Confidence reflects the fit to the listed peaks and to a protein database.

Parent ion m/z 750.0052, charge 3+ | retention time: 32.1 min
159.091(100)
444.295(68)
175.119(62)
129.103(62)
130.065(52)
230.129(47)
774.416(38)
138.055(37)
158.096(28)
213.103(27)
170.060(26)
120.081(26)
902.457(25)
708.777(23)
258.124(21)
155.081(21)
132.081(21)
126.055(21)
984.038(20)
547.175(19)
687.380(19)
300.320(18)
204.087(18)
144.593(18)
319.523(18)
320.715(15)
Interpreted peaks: 175.119 y_1 +R, 444.295 y_4 +VAV, 687.380 y_7 +GAD, 774.416 y_8 +S, 258.124 b_2 +WA, 230.129 a_2, 159.091 imm(W)
Possible identities:
* WATEDSDRM(ox)THQSGADVAVR (confidence 90%)
Elemental formula: C91H142N30O35S
Calculated mass: 2246.9975 Da
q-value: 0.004
Source protein: Glutaminase GtaA (ALT_2056, A0AAN6BLF8)
Residues: 211-230
Observed mass: 2246.994 Da
Order taken from the database: W1-A2, T3-Q12, G14-D16, V17-V19

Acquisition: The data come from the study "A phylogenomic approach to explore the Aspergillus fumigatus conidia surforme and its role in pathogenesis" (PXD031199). Trypsin shaving of 1e9 conidia for 5 min at 37 C, filtered, acidified, dried; nanoLC (C18, 90 min gradient) on Q Exactive HF, Top15 DDA, positive mode. The sample: material: conidial surface peptides (trypsin shaving); medium: potato dextrose agar. Proteins were digested with trypsin. Acquired on Q Exactive HF.